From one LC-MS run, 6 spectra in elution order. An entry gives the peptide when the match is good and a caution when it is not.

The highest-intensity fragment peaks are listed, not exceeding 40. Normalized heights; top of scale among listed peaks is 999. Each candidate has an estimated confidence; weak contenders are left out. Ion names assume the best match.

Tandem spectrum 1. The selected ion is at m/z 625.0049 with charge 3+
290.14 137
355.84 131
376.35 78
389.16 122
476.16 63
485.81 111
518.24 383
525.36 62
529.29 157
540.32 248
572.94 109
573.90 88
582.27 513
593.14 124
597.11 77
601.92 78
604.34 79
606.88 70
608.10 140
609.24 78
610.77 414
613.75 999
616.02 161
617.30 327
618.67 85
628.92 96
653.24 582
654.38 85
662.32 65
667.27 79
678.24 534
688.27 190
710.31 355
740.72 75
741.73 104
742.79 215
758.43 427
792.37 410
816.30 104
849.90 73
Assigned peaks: b5 653.24, b12++ 678.24, y10++ 582.27, y11++ 610.77, b14++ 792.37, y4 518.24, b6 710.31, y5 617.30, b4 540.32, b13++ 742.79, y6 688.27, b9++ 529.29, y2 290.14, b6++ 355.84, b10++ 593.14, y3 389.16, b8++ 485.81, y7 816.30, b11++ 628.92, b5 isotope 654.38, y12++ 667.27, y11-H2O++ 601.92, b15++ 849.90
Ranking:
- (+229.16)-APAAIGPYSQAVQ(+0.98)VDR (confidence 0.99)
Cleavages seen: 11 of 15
Protein's organism: Mus musculus

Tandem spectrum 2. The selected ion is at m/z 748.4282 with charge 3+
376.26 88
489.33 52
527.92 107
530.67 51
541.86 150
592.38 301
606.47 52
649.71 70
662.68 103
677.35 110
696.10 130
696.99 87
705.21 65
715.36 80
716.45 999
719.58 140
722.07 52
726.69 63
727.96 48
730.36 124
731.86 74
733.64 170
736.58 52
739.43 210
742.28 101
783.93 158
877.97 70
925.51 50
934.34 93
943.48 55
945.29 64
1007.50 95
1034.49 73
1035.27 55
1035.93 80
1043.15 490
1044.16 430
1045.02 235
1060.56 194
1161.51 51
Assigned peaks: none made
Ranking: none found

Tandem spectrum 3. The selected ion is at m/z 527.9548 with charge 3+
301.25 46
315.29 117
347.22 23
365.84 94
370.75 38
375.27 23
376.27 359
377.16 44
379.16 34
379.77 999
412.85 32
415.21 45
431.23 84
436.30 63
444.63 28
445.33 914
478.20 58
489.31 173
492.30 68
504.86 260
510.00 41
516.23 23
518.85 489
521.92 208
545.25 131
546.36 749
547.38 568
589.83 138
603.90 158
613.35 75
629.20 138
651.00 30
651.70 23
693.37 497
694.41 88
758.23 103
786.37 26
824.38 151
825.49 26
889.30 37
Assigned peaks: b4++ 379.77, b5++ 445.33, y3 546.36, y4 693.37, b6++ 518.85, y1 376.27, parent-H2O+++ 521.92, y2 489.31, b8++ 603.90, y5 824.38, b3 629.20, b3++ 315.29, b4 758.23, y4 isotope 694.41, b2 492.30, b5 889.30, y5++ 412.85, y5 isotope 825.49, y4++ 347.22
Ranking:
- (+229.16)-FDHEMFGLK(+229.16) (confidence 0.99)
Cleavages seen: 7 of 8
Protein's organism: Mus musculus

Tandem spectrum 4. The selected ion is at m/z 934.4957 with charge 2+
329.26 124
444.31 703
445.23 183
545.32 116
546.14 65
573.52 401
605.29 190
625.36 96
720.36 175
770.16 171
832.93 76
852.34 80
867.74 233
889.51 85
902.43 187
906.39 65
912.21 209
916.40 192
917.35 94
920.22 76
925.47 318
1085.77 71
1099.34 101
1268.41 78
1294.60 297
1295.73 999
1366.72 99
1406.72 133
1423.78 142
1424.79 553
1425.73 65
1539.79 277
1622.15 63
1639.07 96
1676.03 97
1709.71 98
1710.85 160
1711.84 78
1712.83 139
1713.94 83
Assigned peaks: b2 444.31, b3 573.52, parent-H2O++ 925.47, y11 1294.60, b2 isotope 445.23, y13++ 770.16, y12 1423.78, y12-NH3 1406.72, b1 329.26, a3 545.32
Ranking:
- (+229.16)-VDEPVSC(+57.02)SYVLTIR as its M+1 isotope (confidence 0.30)

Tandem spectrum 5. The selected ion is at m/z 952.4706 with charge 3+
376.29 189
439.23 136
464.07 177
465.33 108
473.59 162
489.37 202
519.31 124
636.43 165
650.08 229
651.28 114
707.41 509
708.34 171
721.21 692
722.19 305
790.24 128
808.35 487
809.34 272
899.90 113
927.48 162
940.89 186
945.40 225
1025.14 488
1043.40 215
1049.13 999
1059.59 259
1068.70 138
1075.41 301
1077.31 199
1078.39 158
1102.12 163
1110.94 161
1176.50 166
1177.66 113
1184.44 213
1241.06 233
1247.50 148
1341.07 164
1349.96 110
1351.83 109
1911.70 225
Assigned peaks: b4 721.21, y4 707.41, y5 808.35, b4 isotope 722.19, b18++ 1075.41, y5 isotope 809.34, b21++ 1241.06, b3 650.08, y6 945.40, b20++ 1184.44, y2 489.37, b8 1077.31, y1 376.29, y4 isotope 708.34, b9 1176.50, y3 636.43, y6++ 473.59, y6-H2O 927.48, b19++ 1110.94, b8 isotope 1078.39, b10 1247.50, b5 790.24, b2 519.31, b9 isotope 1177.66
Ranking:
- (+229.16)-C(+57.02)EMAS(-18.01)TGEVAC(+57.02)FGEGIHTAFLK(+229.16) (confidence 0.70)
- (+229.16)-C(+57.02)EMAST(-18.01)GEVAC(+57.02)FGEGIHTAFLK(+229.16) (confidence 0.15)
The fragments leave the site open.
Protein's organism: Mus musculus

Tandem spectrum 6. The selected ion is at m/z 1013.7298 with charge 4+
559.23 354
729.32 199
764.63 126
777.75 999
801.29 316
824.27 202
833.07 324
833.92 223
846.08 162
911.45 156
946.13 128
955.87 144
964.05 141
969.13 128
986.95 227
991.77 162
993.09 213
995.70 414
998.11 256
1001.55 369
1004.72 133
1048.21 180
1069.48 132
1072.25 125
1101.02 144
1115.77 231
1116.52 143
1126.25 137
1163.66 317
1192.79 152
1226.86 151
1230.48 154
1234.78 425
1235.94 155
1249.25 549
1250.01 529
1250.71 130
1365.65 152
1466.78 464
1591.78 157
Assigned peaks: y14++ 777.75, b20++ 1249.25, b25+++ 1001.55, b20+++ or b13++ 833.07, b17++ 1115.77, y9 1048.21, b19++ 1192.79, b11 1365.65
Ranking:
- (+229.16)-C(+57.02)VDSSAAFLQGLWQHYHPGLPPPDVSDMEC(+57.02)GPPR as its M+2 isotope (confidence 0.55)

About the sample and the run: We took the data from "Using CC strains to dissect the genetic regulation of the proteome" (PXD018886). This one is from Mus musculus. Liver proteomes from male and female mice of 58 Collaborative Cross inbred strains were profiled to study genetic and sex regulation of protein abundance and map protein QTLs. Samples were multiplexed in twelve TMT11plex sets with a pooled reference channel, each fractionated before LC-MS/MS. Sample conditions: material: liver; strain: Collaborative Cross inbred strains (mixed); mixed: 10 Collaborative Cross mice of both sexes plus pooled reference channel. The proteins had been digested by trypsin. Spectra were acquired by CID fragmentation; the instrument was Orbitrap Fusion Lumos. The fragment scans are low resolution (about ±0.5 m/z).